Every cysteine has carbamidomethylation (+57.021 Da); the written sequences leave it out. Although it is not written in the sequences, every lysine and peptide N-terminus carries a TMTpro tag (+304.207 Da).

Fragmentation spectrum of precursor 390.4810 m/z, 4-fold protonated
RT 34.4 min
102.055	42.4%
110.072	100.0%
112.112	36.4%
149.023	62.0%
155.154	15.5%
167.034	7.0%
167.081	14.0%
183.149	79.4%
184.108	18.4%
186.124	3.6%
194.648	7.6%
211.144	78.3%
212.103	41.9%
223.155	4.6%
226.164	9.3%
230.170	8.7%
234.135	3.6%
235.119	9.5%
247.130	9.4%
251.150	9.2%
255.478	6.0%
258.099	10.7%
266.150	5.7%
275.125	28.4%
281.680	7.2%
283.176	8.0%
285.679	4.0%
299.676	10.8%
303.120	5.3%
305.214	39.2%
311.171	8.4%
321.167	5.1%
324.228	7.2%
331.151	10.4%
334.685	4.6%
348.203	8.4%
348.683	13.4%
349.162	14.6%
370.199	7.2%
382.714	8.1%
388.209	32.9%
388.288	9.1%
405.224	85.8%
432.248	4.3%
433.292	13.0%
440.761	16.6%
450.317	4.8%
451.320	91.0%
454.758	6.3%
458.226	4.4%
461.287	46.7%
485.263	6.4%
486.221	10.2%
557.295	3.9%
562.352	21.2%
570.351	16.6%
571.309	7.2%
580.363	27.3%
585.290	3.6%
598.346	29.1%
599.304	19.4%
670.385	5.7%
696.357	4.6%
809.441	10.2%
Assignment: DEFLVAEK (prob. 90%)
Elemental formula: C59[13C]14H117N11[15N]4O21 | Precursor mass error: +3.2 ppm | Share of listed intensity explained: 20% | Bonds covered: 4 of 7 | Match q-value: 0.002 | Source protein: Gamma-tubulin complex component 3 (TUBGCP3, Q96CW5) | Protein positions: 50-57 | Measured neutral mass: 1557.895 Da | Order not fixed by the main ion series: D1-F3, V5-A6
Peak labels:
y1 451.320
y1++ 226.164
y2 580.363
b3 696.357
b4 809.441
y2-H2O 562.352
y2-H2O++ 281.680
immonium E 102.055
cleaved tag 305.214

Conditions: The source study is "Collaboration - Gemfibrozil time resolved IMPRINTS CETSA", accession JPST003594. The sample is from Homo sapiens. Experimental condition: strain: PC3; fraction: 8. The peptides come from proteins digested with trypsin. Run on Q Exactive, fragmented with HCD.